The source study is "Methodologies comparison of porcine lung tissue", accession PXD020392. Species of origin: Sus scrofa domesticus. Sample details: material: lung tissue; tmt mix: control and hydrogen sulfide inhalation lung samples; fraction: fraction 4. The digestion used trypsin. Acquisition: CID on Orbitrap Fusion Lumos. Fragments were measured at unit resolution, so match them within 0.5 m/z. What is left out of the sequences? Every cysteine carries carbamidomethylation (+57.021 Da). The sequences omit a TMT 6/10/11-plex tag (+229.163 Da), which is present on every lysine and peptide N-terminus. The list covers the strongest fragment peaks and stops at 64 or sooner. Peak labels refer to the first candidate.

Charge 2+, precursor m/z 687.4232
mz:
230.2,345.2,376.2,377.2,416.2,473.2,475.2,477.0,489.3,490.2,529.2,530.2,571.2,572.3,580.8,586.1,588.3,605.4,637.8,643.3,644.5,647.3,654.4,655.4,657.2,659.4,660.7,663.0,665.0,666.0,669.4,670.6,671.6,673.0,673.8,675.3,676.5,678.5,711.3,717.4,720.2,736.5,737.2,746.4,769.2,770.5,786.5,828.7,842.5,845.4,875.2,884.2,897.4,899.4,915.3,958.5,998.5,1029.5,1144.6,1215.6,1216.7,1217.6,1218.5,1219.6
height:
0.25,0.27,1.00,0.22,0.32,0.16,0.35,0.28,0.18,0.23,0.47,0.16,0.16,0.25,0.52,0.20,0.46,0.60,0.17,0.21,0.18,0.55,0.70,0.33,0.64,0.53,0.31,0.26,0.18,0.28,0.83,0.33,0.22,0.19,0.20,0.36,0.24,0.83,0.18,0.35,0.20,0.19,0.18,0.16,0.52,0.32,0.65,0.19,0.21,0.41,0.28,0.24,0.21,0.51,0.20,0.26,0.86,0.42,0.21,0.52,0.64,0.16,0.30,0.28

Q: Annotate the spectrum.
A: 376.2 -> y1 +K | 475.2 -> y2 +V | 588.3 -> y3 +L | 717.4 -> y4 +E | 845.4 -> y5 +Q | 958.5 -> y6 +I | 1029.5 -> y7 +A | 345.2 -> b1 +D | 416.2 -> b2 +A | 529.2 -> b3 +I | 657.2 -> b4 +Q | 899.4 -> b6 +EL | 998.5 -> b7 +V | 678.5 -> prec-H2O++ | 377.2 -> y1 isotope | 530.2 -> b3 isotope

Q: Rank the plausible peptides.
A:
- DAIQELVK - 0.99

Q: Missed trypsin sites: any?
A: Zero.